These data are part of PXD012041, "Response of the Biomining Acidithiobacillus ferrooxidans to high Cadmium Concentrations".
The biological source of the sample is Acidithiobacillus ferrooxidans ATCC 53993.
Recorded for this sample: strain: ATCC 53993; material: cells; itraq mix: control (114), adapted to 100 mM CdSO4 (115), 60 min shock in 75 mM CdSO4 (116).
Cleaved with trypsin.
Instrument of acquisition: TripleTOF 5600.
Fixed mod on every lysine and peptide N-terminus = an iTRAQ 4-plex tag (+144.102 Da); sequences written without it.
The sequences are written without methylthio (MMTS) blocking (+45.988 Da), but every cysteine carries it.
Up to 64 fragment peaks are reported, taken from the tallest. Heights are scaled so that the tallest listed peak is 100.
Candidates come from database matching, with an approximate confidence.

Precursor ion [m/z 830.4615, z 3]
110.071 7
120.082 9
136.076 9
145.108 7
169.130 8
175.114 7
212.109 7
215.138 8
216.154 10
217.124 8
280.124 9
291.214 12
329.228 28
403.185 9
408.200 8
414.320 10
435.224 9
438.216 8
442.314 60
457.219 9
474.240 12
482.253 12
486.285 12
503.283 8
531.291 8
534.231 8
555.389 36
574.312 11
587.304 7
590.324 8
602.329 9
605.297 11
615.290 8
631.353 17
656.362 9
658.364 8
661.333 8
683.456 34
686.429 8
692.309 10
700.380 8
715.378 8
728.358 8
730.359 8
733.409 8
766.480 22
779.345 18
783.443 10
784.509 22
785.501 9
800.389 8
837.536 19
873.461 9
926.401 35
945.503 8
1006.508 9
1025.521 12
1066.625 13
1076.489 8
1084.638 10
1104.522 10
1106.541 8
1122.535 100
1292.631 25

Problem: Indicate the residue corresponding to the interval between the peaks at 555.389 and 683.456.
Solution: It works out to 128.067, which fits glutamine (Q) (residue mass 128.059).

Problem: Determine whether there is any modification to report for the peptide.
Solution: None.

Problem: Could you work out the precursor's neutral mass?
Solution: Neutral mass: 2488.363 Da; formula: (m/z − 1.00728) × 3.

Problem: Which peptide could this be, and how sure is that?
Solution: AILIQTAQTLGLPVFSSMGAGNR
Reliability: very high, 99%
Other candidates: none

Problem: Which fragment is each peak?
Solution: 474.24 y5, 692.31 y7, 779.35 y8, 926.40 y9, 1122.54 y11, 1292.63 y13, 329.23 b2, 442.31 b3, 555.39 b4, 683.46 b5, 784.51 b6, 1084.64 b9, 457.22 y5-NH3, 1104.52 y11-H2O, 766.48 b6-H2O, 837.54 b7-H2O, 1066.63 b9-H2O, 414.32 a3, 215.14 int TL, 120.08 immonium F, 145.11 whole tag

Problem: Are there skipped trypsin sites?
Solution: There are none.

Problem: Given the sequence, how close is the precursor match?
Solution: Since the calculated m/z is 830.4604, the error works out to +1.3 ppm.

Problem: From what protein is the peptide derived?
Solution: tRNA threonylcarbamoyladenosine dehydratase (DN052_08475, A0A2W1K487), residues 129 to 151.

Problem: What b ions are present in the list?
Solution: b2, b3, b4, b5, b6 and b9.